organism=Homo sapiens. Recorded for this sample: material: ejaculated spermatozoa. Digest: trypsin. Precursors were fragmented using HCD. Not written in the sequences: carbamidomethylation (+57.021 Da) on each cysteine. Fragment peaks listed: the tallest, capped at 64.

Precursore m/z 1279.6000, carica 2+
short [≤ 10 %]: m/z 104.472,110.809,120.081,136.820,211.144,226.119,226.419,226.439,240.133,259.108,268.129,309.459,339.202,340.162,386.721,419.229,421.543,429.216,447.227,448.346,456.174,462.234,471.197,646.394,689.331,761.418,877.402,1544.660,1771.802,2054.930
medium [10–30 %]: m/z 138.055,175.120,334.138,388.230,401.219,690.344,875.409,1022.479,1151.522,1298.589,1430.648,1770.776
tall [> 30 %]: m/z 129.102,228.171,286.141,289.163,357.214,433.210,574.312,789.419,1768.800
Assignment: VKEFGIDPQNMFEFWDWVGGR at M+1 - probable, 90%
Mods: none; Monoisotopic mass: 2556.1896 Da; Matched intensity: 66%; Source protein: Glucose-6-phosphate isomerase (GPI, P06744); Position in protein: 253-273; Neutral mass: 2557.185 Da (M+1 peak); Stretches of unproven order: V1-K2, F4-D7, P8-M11
Fragment assignments: 175.120 y1, 289.163 y3, 388.230 y4, 574.312 y5, 689.331 y6, 875.409 y7, 1022.479 y8, 1151.522 y9, 1298.589 y10, 1768.800 y14, 228.171 b2, 357.214 b3, 789.419 b7, 211.144 b2-NH3, 339.202 b3-H2O, 761.418 a7, 226.119 int(PQ), 286.141 int(GID), 334.138 int(EFG), 340.162 int(PQN), 433.210 int(FGID), 447.227 int(EFGI), 462.234 int(KEFG), 120.081 F immonium